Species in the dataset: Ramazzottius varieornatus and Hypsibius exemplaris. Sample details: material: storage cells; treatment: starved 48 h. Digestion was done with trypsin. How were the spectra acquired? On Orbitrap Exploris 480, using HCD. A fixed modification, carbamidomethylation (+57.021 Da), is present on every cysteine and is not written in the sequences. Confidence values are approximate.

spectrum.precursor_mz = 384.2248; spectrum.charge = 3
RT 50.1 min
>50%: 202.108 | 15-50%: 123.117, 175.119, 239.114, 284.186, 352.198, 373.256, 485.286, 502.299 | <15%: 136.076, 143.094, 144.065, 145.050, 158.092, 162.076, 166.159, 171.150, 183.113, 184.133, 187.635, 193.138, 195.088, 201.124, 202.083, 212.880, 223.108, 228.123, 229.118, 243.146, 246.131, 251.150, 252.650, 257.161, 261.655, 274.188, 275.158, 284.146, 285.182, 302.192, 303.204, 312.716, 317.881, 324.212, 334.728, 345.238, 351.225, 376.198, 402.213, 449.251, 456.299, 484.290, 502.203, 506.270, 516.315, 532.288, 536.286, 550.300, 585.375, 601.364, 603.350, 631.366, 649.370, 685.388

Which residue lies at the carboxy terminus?
R (arginine).

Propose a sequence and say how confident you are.
THIPTVEVVR
Est. probability: 0.99
Close rivals: none found

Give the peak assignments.
175.119: y1 +R; 274.188: y2 +V; 373.256: y3 +V; 502.299: y4 +E; 601.364: y5 +V; 239.114: b2 +TH; 352.198: b3 +I; 449.251: b4 +P; 550.300: b5 +T; 649.370: b6 +V; 158.092: y1-NH3; 257.161: y2-NH3; 484.290: y4-H2O; 685.388: y6-NH3; 532.288: b5-H2O

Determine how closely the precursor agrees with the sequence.
The calculated m/z equals 384.2241; accordingly, the error equals +1.7 ppm.

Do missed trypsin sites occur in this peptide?
No.